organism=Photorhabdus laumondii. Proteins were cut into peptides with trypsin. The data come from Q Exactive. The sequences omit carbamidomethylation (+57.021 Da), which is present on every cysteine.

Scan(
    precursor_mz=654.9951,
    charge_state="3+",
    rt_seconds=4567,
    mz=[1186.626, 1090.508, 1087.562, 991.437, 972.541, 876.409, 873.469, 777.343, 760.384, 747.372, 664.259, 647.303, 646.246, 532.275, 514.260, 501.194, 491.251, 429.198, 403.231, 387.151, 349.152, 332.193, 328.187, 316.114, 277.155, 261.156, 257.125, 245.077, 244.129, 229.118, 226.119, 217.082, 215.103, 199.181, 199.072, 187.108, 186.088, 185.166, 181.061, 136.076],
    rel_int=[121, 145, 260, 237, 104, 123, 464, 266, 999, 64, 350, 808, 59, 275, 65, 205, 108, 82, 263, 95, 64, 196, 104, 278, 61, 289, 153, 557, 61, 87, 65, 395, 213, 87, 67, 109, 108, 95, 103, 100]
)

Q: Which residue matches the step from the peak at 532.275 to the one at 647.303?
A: A gap of 115.028 fits aspartate (D), residue mass 115.027.

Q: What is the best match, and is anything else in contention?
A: DEAGQYLVDVILDEAANK
ID confidence: 0.99
Not ruled out: none in contention

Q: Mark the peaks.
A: Y immonium 136.076 | internal GQ 186.088 | internal VD-CO 187.108 | internal VD 215.103 | a2 217.082 | internal LD 229.118 | y2-NH3 244.129 | b2 245.077 | internal AGQ 257.125 | y2 261.156 | internal YL 277.155 | b3 316.114 | internal LVD 328.187 | y3 332.193 | internal GQY 349.152 | internal DEAA 387.151 | y4 403.231 | internal LDEA 429.198 | internal YLVD 491.251 | b5 501.194 | y5-H2O 514.260 | y5 532.275 | b6-H2O 646.246 | y6 647.303 | b6 664.259 | y7 760.384 | b7 777.343 | y8 873.469 | b8 876.409 | y9 972.541 | b9 991.437 | y10 1087.562 | b10 1090.508 | y11 1186.626

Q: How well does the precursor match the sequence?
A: The expected m/z is 654.9933, making the error +2.7 ppm.

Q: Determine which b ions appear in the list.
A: b2, b3, b5, b6, b7, b8, b9 and b10.

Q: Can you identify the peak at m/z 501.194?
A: The identity of the m/z 501.194 peak is b5: the first 5 residues (DEAGQ), charge 1+.